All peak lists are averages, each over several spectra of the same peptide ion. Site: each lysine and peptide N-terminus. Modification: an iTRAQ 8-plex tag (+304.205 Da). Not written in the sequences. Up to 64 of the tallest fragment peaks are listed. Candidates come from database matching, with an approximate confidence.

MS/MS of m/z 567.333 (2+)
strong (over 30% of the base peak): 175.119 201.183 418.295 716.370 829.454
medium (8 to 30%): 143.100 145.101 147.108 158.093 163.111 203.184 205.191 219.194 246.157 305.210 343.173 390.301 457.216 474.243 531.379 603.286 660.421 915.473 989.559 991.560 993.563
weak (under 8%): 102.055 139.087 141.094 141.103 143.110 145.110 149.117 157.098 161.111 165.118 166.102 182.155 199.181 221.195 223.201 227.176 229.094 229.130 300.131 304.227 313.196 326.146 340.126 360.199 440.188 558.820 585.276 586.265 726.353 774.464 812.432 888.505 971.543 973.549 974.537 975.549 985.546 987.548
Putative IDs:
* LIENNAR (99%)
Mods: only the fixed ones; Elemental formula: C41[13C]7H84N15[15N]O15; Share of listed intensity explained: 42%; Bonds covered: 6 of 6; Source protein: Inducible lysine decarboxylase (cadA, P0A9H3); Protein positions: 45-51
Fragment ions: 102.055 [imm E]; 158.093 [y1-NH3]; 175.119 [y1]; 229.130 [y2-NH3]; 246.157 [y2]; 300.131 [int. NNA]; 305.210 [intact tag]; 343.173 [y3-NH3]; 360.199 [y3]; 390.301 [a1]; 418.295 [b1]; 457.216 [y4-NH3]; 474.243 [y4]; 531.379 [b2]; 558.820 [precursor-NH3^2]; 585.276 [y5-H2O]; 586.265 [y5-NH3]; 603.286 [y5]; 660.421 [b3]; 716.370 [y6]; 774.464 [b4]; 888.505 [b5]

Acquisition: The sample was sourced from Escherichia coli. Fragmentation by HCD.